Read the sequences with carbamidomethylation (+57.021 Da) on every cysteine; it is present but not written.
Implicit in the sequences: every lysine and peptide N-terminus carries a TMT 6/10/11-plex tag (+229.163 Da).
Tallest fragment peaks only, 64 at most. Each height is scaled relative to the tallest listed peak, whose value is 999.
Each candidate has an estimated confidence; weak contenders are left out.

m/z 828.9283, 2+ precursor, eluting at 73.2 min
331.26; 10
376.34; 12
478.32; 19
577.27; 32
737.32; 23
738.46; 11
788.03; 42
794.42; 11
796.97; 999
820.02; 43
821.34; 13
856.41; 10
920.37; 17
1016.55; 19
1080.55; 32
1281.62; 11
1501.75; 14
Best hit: TFVCGPM[Oxidation]NEK (90%)
PTMs: oxidation on M7
Molecular formula: C66[13C]8H119N15[15N]2O21S2
Calculated monoisotopic mass: 1655.8417 Da
Precursor mass error: +0.2 ppm
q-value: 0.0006
Protein: phosphoenolpyruvate carboxykinase (GTP) (PAPYR_1883, A0ABQ8UUK3)
Location: 115-124
Taxon: Paratrimastix pyriformis
Residues the ladder does not order: P6-E9
Fragment ions: y1 at 376.34, y7 at 1080.55, b1 at 331.26, b2 at 478.32, b3 at 577.27, b4 at 737.32, b5 at 794.42, b9 at 1281.62, parent-H2O^2 at 820.02, b4 iso1 at 738.46

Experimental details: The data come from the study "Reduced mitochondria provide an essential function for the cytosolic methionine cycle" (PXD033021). Material from Paratrimastix pyriformis was analysed. The sample: material: cells; tmt channels: differential centrifugation subcellular fractions (LOPIT). Protein digestion was performed with trypsin. The measurements used Orbitrap Fusion as the mass spectrometer and CID for fragmentation. Low-resolution MS/MS; allow 0.5 m/z on fragment masses.